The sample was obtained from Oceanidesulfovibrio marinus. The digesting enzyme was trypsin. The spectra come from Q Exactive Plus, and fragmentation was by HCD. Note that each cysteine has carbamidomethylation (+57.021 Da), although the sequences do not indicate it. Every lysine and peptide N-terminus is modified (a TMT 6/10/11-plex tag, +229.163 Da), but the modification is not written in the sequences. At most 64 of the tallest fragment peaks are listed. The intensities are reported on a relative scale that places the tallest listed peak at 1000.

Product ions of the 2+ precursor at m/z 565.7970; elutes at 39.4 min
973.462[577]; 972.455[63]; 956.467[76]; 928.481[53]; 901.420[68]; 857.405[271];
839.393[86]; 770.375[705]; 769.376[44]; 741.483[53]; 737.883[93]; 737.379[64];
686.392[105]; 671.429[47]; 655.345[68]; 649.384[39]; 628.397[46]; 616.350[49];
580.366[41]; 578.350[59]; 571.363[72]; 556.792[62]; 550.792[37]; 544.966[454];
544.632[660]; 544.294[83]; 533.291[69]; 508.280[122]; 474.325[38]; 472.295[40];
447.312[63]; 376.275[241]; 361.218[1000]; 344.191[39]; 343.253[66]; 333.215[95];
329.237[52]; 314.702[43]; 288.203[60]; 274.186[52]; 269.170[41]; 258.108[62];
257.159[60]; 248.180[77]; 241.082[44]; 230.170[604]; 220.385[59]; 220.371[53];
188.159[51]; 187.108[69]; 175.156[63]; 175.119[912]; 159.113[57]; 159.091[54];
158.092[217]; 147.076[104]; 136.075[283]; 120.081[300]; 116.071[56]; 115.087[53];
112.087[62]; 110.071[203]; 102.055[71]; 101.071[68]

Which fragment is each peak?
175.119 y_1
274.186 y_2
361.218 y_3
508.280 b_2
655.345 b_3
770.375 b_4
857.405 b_5
956.467 b_6
158.092 y_1-17
257.159 y_2-17
344.191 y_3-17
839.393 b_5-18
333.215 a_1
928.481 a_6
556.792 prec-18(2+)
159.113 internal SV-28
187.108 internal SV
112.087 immonium R-17
120.081 immonium F
230.170 intact tag

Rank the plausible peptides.
1) MFFDSVR (highly likely)

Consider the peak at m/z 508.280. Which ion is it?
The ion b_2 gives the peak at m/z 508.280; it corresponds to the first 2 residues (MF), charge 1+.

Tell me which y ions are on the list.
y1, y2 and y3.

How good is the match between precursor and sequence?
The m/z should be 565.7969 in theory, so the error is +0.1 ppm.

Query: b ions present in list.
b2, b3, b4, b5 and b6.